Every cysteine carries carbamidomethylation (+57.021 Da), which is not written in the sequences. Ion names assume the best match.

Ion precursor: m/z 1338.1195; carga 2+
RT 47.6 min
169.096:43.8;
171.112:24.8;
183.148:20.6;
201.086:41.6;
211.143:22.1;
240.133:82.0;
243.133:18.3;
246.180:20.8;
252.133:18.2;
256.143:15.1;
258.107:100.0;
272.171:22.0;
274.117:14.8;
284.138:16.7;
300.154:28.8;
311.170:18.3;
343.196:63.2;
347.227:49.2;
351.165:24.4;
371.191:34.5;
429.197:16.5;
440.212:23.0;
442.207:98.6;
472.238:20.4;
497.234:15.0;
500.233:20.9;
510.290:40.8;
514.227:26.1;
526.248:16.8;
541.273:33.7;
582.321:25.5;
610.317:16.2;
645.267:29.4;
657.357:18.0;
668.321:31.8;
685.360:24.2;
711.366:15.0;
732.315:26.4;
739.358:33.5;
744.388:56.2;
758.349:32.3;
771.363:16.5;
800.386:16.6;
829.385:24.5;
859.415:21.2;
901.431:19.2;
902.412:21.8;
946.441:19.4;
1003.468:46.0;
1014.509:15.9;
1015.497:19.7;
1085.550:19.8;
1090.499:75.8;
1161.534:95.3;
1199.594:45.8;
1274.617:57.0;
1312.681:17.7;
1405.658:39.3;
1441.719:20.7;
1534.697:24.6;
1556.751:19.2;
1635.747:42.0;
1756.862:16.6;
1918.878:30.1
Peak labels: 258.11 is b3, 442.21 is internal PAAW[Oxidation], 1161.53 is y11, 240.13 is internal PAA, 1090.50 is y10, 343.20 is a4, 1274.62 is y12, 744.39 is y6, 347.23 is y3, 1003.47 is y9, 169.10 is internal PA, 1635.75 is y15, 201.09 is b2, 510.29 is y4, 1405.66 is y13, 371.19 is b4, 541.27 is internal PAAW[Oxidation]V, 739.36 is b8, 668.32 is b7, 1918.88 is y17-H2O, 300.15 is internal EGL, 171.11 is internal GL, 1534.70 is y14, 859.42 is y7, 500.23 is b5, 246.18 is y2, 472.24 is a5, 946.44 is y8, 243.13 is internal LE, 657.36 is y5, 429.20 is internal EGLE, 711.37 is a8, 274.12 is internal AW[Oxidation]
Top candidate: AEGLEPAAW[Oxidation]VTEMLASGSDSFYTVK
Est. probability: 98%
Other contenders: none
Mods: oxidation on W9 | Calculated monoisotopic mass: 2674.2472 Da | Precursor mass error: -8.5 ppm | Matched intensity: 67% | Source protein: 3-hydroxyacyl-CoA dehydrogenase, NAD-binding (Fjoh_4753, A5FAL7) | Species: Flavobacterium johnsoniae | Measured neutral mass: 2674.224 Da | Order not shown by the fragments: A1-E2, P6-A7, W9-V10, V24-K25
Likely also present: FATPIFDGASLDEINALTDEANVPR (2+), giving 272.17 is y2, 685.36 is y6, 800.39 is y7, 901.43 is y8, 1014.51 is y9, 1085.55 is y10, 1199.59 is y11, 1312.68 is y12, 1441.72 is y13, 1556.75 is y14, 1756.86 is y16

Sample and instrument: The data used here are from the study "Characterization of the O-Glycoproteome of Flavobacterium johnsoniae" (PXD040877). The sample was taken from Flavobacterium johnsoniae UW101. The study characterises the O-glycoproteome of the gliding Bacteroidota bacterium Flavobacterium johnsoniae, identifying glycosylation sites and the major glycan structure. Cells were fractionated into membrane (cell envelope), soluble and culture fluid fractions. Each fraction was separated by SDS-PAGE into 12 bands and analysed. The sample: strain: UW101; material: soluble fraction; extract: SDS-PAGE gel bands, trypsin digest. The sample was digested using trypsin. Spectra from Orbitrap Fusion Lumos.